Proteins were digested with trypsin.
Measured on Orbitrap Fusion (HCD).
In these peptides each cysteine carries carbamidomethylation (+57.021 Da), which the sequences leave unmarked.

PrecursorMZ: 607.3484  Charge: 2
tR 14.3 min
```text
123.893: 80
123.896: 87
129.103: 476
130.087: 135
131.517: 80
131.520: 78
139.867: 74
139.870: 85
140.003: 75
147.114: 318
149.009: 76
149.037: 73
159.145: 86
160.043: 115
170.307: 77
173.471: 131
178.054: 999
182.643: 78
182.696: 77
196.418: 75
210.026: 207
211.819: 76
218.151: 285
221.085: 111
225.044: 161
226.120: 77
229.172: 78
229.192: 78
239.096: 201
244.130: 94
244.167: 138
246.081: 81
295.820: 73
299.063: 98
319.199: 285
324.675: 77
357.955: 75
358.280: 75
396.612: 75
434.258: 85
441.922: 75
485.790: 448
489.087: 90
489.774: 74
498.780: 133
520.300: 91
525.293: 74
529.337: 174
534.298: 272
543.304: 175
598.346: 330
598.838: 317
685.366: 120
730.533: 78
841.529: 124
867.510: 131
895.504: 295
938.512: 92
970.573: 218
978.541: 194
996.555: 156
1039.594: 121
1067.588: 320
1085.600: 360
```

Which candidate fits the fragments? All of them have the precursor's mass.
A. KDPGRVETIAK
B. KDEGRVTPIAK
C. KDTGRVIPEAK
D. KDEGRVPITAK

D.

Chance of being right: 99%
Peak identities: {"y1": 147.114, "y2": 218.151, "y3": 319.199, "y5": 529.337, "y8": 841.529, "y9": 970.573, "y9²⁺": 485.790, "y10": 1085.600, "y10²⁺": 543.304, "b2": 244.130, "b6": 685.366, "b8": 895.504, "b9": 996.555, "b9²⁺": 498.780, "b10": 1067.588, "b10²⁺": 534.298, "y1-H2O": 129.103, "y1-NH3": 130.087, "b2-H2O": 226.120, "b9-H2O": 978.541, "b9-H2O²⁺": 489.774, "b10-H2O²⁺": 525.293, "a8": 867.510, "a10": 1039.594, "parent-H2O²⁺": 598.346, "parent-NH3²⁺": 598.838}